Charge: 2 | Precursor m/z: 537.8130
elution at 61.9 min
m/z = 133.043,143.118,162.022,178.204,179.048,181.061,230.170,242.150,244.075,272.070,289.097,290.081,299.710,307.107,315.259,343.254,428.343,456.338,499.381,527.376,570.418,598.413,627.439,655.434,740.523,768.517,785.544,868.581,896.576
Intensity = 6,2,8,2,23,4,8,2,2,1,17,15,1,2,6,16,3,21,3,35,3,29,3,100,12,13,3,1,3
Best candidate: [+229.1629]-LLAAGLQC[+57.0215]
Estimated confidence: 99%
Mods: a TMT 6/10/11-plex tag on the N-terminus and carbamidomethylation on C8 | Chemical formula: C44[13C]4H84N11[15N]O13S | Theoretical neutral mass: 1073.6106 Da | Intensity explained: 93% | Bond coverage: 7 of 7 | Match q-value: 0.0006 | Protein: Cysteine sulfinic acid decarboxylase (Csad, Q9DBE0) | Location: 306-313 | Species: Mus musculus | Observed mass: 1073.611 Da | Residues the ladder does not order: none
Peaks accounted for: {"133.043": "Imm-C(cam)", "179.048": "y1", "230.170": "intact tag", "242.150": "int(LQ)", "289.097": "y2-H2O", "290.081": "y2-NH3", "307.107": "y2", "315.259": "a1", "343.254": "b1", "428.343": "a2", "456.338": "b2", "499.381": "a3", "527.376": "b3", "570.418": "a4", "598.413": "b4", "627.439": "a5", "655.434": "b5", "740.523": "a6", "768.517": "b6", "868.581": "a7", "896.576": "b7"}

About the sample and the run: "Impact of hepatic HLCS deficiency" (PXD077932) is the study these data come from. The sample derives from Mus musculus. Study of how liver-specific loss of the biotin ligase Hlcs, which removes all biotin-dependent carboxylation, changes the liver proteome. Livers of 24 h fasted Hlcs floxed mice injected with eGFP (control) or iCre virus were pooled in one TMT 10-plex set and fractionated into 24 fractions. The sample: run type: fraction series; material: liver; genotype: Hlcs floxed; time: 24 h fasted; tmt mix: eGFP-injected control and iCre-injected Hlcs liver knockout; fraction: 10. The protease here was trypsin. For these measurements the instrument was Orbitrap Fusion Lumos and fragmentation was done by HCD.